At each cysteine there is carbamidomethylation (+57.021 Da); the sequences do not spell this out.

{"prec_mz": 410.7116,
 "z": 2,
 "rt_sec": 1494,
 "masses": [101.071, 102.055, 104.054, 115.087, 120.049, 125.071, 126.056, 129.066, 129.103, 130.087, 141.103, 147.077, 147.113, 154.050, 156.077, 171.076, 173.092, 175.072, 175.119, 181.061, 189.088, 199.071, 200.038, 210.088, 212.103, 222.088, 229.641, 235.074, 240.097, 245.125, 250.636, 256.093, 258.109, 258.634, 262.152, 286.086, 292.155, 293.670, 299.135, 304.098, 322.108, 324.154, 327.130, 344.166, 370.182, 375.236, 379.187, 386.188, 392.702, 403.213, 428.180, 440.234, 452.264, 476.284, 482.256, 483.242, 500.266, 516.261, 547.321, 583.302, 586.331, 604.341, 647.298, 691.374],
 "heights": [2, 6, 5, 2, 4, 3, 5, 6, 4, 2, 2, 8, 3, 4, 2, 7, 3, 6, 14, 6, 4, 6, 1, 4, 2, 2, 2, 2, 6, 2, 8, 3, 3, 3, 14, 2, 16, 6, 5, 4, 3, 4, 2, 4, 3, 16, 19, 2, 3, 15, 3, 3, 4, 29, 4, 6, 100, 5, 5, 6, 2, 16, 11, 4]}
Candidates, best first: {"ESGATLSR": 0.50, "ESQTLSR": 0.45}
Observed mass: 819.409 Da
Peak labels under the best match:
175.119 y1
262.152 y2
375.236 y3
476.284 y4
547.321 y5
604.341 y6
691.374 y7
245.125 y2-NH3
229.641 y4-H2O(2+)
586.331 y6-H2O
293.670 y6-H2O(2+)
199.071 b2-H2O
256.093 b3-H2O
327.130 b4-H2O
428.180 b5-H2O
102.055 a1
189.088 a2

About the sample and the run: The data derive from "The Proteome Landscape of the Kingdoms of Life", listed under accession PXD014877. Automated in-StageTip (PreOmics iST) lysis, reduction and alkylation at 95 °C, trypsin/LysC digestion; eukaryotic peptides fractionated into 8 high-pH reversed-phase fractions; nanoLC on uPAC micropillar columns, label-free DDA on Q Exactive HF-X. Conditions of this sample: organism: Gallus gallus; fraction: high-pH fraction 7. Protein digestion was performed with trypsin. These are HCD spectra.